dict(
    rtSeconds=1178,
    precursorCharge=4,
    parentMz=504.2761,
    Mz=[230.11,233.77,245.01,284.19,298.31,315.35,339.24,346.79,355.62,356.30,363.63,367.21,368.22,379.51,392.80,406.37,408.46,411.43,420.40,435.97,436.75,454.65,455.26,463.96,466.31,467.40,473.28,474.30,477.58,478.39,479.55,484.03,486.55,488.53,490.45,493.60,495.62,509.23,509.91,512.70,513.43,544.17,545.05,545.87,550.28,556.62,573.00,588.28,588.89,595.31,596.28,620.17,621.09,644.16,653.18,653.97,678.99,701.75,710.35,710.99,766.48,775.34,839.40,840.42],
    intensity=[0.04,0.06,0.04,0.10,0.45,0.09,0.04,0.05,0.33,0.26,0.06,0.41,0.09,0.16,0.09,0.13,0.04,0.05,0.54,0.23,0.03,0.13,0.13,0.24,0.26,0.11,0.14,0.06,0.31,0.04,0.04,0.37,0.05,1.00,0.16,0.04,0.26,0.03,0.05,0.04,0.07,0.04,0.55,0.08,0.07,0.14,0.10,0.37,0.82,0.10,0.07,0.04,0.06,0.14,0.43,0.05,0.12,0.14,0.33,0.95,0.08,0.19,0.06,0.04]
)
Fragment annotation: y2 at 473.28, y3++ at 315.35, y4++ at 379.51, y7++ at 545.05, y8++ at 588.28, y8+++ at 392.80, y9++ at 653.18, y11++ at 775.34, b1 at 367.21, b2 at 466.31, b2++ at 233.77, b3 at 595.31, b3++ at 298.31, b4++ at 355.62, b5 at 839.40, b5++ at 420.40, b6++ at 463.96, b8++ at 573.00, b7-H2O++ at 490.45, a1 at 339.24, y5++ or y9+++ at 435.97, b4 or y10++ at 710.35, b1 13C at 368.22, b2 13C at 467.40, y2 13C at 474.30, b5 13C at 840.42
Match: [+229.1629]-HVEDESAM[+15.9949]LQRPK[+229.1629] - very strong
PTMs: a TMT 6/10/11-plex tag on the N-terminus, oxidation on M8 and a TMT 6/10/11-plex tag on K13 | Calculated monoisotopic mass: 2013.0719 Da | Mass error: +1.7 ppm | Explained intensity: 48% | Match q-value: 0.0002 | Protein match: Protein arginine N-methyltransferase 9 (PRMT9, Q6P2P2) | Organism: Homo sapiens | Residues whose order the peaks leave open: A7-M8, P12-K13

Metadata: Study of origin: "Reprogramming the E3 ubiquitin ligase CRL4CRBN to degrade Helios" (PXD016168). Taxonomy: Homo sapiens. Sample conditions: run type: fraction series; strain: Jurkat; material: cells; health: T-cell acute lymphoblastic leukemia cell line; time: 4 hours; tmt channels: vehicle (DMSO) x3, ALV1 1 µM, ALV2 1 µM; fraction: 7. Proteolytic enzyme: trypsin. Acquisition details: instrument Orbitrap Fusion Lumos, fragmentation CID. Fragment masses are of low resolution, good to about 0.5 m/z.